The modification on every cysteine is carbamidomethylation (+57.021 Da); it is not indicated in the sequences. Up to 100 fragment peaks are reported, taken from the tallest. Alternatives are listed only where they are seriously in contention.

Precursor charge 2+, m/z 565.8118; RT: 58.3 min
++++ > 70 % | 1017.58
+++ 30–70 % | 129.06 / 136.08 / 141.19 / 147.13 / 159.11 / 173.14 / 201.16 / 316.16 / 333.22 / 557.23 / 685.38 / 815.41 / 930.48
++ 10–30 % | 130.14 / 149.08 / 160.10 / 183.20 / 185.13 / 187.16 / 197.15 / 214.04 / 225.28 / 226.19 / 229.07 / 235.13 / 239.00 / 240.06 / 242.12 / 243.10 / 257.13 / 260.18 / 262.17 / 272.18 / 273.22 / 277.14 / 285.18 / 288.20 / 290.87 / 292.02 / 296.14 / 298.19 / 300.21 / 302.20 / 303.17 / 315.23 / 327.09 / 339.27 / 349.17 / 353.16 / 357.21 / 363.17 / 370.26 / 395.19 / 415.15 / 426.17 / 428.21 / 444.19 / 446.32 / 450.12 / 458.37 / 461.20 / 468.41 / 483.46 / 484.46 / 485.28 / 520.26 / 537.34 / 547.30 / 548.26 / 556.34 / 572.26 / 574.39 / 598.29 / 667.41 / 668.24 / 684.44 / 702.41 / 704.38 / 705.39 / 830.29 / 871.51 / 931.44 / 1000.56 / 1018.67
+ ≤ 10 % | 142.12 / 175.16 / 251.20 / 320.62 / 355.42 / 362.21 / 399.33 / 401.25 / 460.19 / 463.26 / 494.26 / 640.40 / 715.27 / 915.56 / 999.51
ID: ISDLQQLWK, high, 99%
Error: -3.6 ppm
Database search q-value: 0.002
Protein match: Signal recognition particle subunit SRP72 (SRP72, O76094)
Position in protein: 467-475
Observed mass: 1129.609 Da
Cleavage: one end was not made by the enzyme
Order not shown by the fragments: none
Marked peaks:
129.06	y1-H2O
147.13	y1
159.11	Imm-W
173.14	a2
183.20	b2-H2O
201.16	b2
288.20	a3
298.19	b3-H2O
315.23	y2-H2O
316.16	b3
333.22	y2
446.32	y3
574.39	y4
685.38	b6
702.41	y5
815.41	y6
930.48	y7
931.44	y7 isotope
999.51	y8-H2O
1000.56	y8-NH3
1017.58	y8
1018.67	y8 isotope

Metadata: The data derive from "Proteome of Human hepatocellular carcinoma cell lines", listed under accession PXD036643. Source organism: Homo sapiens. Proteomic profiling of nine commonly used hepatocellular carcinoma cell lines, with each cell line's digest fractionated by high-pH reversed-phase chromatography into six fractions and analysed by data-dependent LC-MS/MS. The aim is a proteome overview of the cell lines and a spectral library for DIA quantification. The runs here are the six fractions of one replicate of the HCCLM3 cell line. Cells lysed in T-PER with sonication, FASP trypsin digestion, high-pH reversed-phase tip fractionation into six fractions; nanoLC C18 80-min gradient on Orbitrap Fusion Lumos, DDA with HCD and ion-trap MS2. Conditions of this sample: run type: fraction series; strain: HCCLM3; material: cultured cells; health: hepatocellular carcinoma; medium: DMEM with 10% fetal bovine serum; extract: whole-cell lysate tryptic peptides, high-pH reversed-phase fractionated; fraction: 6. Digestion protease: trypsin. Acquired with HCD fragmentation. Fragments were measured at unit resolution, so match them within 0.5 m/z.